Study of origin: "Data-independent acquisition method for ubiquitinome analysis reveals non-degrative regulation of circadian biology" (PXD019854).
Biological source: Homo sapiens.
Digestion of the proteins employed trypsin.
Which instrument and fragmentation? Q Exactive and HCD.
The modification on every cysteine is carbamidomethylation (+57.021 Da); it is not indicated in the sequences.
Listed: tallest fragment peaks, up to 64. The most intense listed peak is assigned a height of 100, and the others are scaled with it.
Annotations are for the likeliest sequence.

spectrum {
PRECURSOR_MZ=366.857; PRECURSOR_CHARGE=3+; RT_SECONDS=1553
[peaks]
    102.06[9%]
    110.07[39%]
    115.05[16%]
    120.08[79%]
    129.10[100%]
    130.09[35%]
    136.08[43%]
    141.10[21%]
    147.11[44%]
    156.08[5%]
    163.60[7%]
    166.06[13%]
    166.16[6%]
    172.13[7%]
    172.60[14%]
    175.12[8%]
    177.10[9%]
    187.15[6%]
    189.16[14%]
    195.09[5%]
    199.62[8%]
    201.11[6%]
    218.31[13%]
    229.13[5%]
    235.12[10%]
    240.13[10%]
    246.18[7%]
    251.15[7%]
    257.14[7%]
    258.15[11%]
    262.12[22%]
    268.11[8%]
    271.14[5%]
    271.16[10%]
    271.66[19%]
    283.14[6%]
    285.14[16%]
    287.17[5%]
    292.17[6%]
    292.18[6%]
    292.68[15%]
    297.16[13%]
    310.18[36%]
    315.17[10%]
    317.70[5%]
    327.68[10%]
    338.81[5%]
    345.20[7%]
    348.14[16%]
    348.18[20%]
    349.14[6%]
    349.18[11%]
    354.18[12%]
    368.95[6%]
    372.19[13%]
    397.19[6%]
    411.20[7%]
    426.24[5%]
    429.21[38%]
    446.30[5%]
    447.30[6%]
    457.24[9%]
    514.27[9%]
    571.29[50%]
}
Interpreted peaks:
immonium E: 102.06
immonium F: 120.08
y1-H2O: 129.10
y1-NH3: 130.09
immonium Y: 136.08
y1: 147.11
y3++: 229.13
int GGF: 262.12
int GVGG: 271.14
y2-H2O: 292.17
y2: 310.18
b2-H2O: 354.18
b2: 372.19
b3-H2O: 411.20
b3: 429.21
y3: 457.24
y4: 514.27
y5: 571.29
Call: K(gg)EGVGGFYK - high, 99%
Chemical formula: C50H75N13O15 | Monoisotopic mass: 1097.5506 Da | Intensity explained: 53% | Cleavages seen: 7 of 8 | Observed mass: 1097.549 Da | Order not fixed by the main ion series: K1-E2